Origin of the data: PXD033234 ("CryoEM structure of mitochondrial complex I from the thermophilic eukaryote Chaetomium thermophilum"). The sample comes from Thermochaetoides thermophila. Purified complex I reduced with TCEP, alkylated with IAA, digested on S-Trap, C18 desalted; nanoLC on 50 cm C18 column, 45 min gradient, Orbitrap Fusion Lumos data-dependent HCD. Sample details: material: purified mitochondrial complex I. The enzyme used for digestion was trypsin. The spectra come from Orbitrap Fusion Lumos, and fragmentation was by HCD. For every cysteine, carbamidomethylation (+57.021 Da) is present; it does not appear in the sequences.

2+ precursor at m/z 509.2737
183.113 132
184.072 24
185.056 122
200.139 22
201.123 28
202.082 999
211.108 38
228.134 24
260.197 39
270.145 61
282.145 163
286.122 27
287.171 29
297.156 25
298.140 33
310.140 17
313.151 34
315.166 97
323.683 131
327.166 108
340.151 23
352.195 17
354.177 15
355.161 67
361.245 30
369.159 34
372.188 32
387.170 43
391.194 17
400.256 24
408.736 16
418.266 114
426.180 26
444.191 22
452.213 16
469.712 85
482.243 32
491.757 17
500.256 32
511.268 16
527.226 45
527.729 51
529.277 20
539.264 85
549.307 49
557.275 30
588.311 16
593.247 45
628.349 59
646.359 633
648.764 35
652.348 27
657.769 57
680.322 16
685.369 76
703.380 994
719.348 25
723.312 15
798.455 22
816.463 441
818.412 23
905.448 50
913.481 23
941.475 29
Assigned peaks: 260.197: y2 +IK, 361.245: y3 +T, 418.266: y4 +G, 549.307: y5 +M, 646.359: y6 +P, 323.683: y6++, 703.380: y7 +G, 352.195: y7++, 816.463: y8 +L, 408.736: y8++, 202.082: b2 +SN, 315.166: b3 +L, 372.188: b4 +G, 400.256: y4-H2O, 628.349: y6-H2O, 685.369: y7-H2O, 798.455: y8-H2O, 913.481: y9-NH3, 184.072: b2-H2O, 185.056: b2-NH3, 297.156: b3-H2O, 298.140: b3-NH3, 354.177: b4-H2O, 355.161: b4-NH3, 452.213: b5-NH3, 287.171: a3, 200.139: internal NL-CO, 228.134: internal NL, 286.122: internal GPM, 387.170: internal PMGT, 500.256: internal PMGTI
Interpretation: SNLGPMGTIK
Reliability: 99%
Next best: nothing close
PTMs: none | Theoretical neutral mass: 1016.5325 Da | Precursor error: +0.4 ppm | Bond coverage: 7 of 9 | Precursor neutral mass: 1016.533 Da | Residues whose order the peaks leave open: S1-N2, I9-K10